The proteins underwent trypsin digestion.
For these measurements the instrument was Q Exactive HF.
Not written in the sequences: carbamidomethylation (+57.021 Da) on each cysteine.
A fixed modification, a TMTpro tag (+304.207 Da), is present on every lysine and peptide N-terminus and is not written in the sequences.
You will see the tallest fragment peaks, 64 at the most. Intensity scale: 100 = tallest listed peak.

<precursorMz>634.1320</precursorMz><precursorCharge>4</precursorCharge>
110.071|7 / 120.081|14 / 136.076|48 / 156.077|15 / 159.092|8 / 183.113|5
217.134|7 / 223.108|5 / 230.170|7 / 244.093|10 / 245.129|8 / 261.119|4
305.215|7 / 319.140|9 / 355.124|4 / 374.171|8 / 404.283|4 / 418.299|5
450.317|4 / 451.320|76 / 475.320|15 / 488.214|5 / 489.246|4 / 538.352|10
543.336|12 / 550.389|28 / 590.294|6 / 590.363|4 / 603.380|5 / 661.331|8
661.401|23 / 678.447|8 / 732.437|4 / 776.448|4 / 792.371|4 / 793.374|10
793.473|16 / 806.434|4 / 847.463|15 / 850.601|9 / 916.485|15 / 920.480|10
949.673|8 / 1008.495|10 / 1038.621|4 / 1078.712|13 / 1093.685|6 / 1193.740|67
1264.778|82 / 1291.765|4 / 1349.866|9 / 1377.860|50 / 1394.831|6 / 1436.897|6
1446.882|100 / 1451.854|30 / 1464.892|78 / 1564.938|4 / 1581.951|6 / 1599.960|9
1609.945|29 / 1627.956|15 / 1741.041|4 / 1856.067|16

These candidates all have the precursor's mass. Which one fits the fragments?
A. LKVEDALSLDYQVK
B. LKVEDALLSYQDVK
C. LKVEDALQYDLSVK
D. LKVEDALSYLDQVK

D.

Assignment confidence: high
Explained peaks: 1446.882 b_8-H2O, 1264.778 b_6, 1464.892 b_8, 451.320 y_1, 1193.740 b_5, 1377.860 b_7, 136.076 immonium Y, 1609.945 b_9-H2O, 550.389 y_2, 1856.067 b_11, 793.473 y_4, 1627.956 b_9, 1078.712 b_4, 244.093 int. DQ, 1349.866 a_7, 850.601 b_2, 1599.960 a_9, 949.673 b_3, 678.447 y_3, 305.215 whole tag, 1436.897 a_8, 418.299 b_1, 776.448 y_4-NH3, 1741.041 b_10